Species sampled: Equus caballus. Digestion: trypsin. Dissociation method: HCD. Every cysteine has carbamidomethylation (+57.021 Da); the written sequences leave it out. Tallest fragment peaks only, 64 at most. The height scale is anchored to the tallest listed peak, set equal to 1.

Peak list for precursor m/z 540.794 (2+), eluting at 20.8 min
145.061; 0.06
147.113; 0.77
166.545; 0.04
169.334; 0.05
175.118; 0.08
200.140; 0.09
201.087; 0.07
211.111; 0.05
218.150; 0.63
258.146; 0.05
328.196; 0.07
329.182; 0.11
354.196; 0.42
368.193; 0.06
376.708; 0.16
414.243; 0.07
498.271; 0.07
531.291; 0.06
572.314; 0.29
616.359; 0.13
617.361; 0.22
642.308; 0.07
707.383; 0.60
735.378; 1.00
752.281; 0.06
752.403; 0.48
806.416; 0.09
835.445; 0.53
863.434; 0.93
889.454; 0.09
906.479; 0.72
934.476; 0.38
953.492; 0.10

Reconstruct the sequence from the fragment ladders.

The precursor sits at m/z 540.794 with charge 2+, so the neutral mass is 1079.573 Da.

Take a proton (1.007) as the start and read the b series from the N-terminus:
b2 145.061: +144.054 = tentatively G + S, order unknown
b3 258.146: +113.085 = L/I
b4 414.243: +156.097 = R
b6 572.314: +158.071 = tentatively A + S, or G + T, order unknown
b7 735.378: +163.064 = Y
b8 863.434: +128.056 = Q
b9 934.476: +71.042 = A
Whole peptide (MH+, less water) minus the last b ion: 128.09 = K

Combined: <gap 144.054>LR<gap 158.071>YQAK. These steps give only the mass of each gap. I and L are not distinguished.

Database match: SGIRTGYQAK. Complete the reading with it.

Gap 144.054 -> SG (144.053)
Gap 158.071 -> TG (158.069)
Its calculated mass is 1079.572 Da, and the precursor gives 1079.573.

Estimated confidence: high, 99%
Peak annotations:
mz,ion
735.378,b(7)
863.434,b(8)
147.113,y(1)
906.479,a(9)
218.150,y(2)
707.383,a(7)
835.445,a(8)
934.476,b(9)
572.314,b(6)
329.182,y(3)-NH3
200.140,y(2)-H2O
806.416,y(7)-NH3
498.271,b(5)-NH3
328.196,y(3)-H2O
414.243,b(4)
368.193,b(7)++
145.061,b(2)
258.146,b(3)